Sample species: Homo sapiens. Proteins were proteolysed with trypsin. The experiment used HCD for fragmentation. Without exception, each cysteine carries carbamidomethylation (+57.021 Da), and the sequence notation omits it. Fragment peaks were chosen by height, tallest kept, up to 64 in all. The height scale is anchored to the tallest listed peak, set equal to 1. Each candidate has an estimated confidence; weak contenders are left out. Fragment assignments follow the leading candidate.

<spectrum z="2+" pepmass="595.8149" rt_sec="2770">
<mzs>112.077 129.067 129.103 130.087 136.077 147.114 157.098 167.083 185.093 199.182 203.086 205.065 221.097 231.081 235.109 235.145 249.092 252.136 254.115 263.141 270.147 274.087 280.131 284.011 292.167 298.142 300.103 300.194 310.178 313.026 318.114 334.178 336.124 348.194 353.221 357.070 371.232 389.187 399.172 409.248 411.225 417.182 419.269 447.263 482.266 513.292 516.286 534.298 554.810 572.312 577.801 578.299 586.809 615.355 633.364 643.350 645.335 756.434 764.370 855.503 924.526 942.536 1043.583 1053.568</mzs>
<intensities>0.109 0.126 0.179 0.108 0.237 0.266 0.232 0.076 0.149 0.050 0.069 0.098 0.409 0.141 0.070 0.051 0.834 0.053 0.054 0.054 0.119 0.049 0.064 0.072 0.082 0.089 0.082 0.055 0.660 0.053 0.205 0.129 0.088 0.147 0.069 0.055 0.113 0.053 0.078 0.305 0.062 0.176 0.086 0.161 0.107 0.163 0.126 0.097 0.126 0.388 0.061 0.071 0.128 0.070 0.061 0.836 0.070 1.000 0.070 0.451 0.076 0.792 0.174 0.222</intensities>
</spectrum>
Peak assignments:
y1 +K	147.114
y2 +Y	310.178
y3 +V	409.248
y4 +Y	572.312
y5 +A	643.350
y6 +I	756.434
y7 +V	855.503
y8 +S	942.536
y9 +T	1043.583
b2 +M[Oxidation]T	249.092
b3 +S	336.124
y1-H2O	129.103
y1-NH3	130.087
y2-H2O	292.167
y8-H2O	924.526
y9-H2O++	513.292
b2-CH4SO	185.093
b2-H2O	231.081
b3-H2O	318.114
b4-H2O	417.182
b7-H2O	764.370
a2	221.097
parent-H2O++	586.809
internal-AY	235.109
internal-YV-CO	235.145
internal-YV	263.141
internal-SVI	300.194
internal-AYV	334.178
internal-IAY	348.194
internal-SVIA	371.232
internal-VIAY	447.263
immonium Y	136.077
Leading candidate: M[Oxidation]TSVIAYVYK
Posterior probability: 0.99
Formula: C55H87N11O16S
Calculated mass: 1189.6053 Da
Error: +8.3 ppm
Bonds covered: 9 of 9
From protein: Plexin-A4 (PLXNA4, Q9HCM2)
Position in protein: 432-441
Protein's organism: Homo sapiens
Observed mass: 1189.615 Da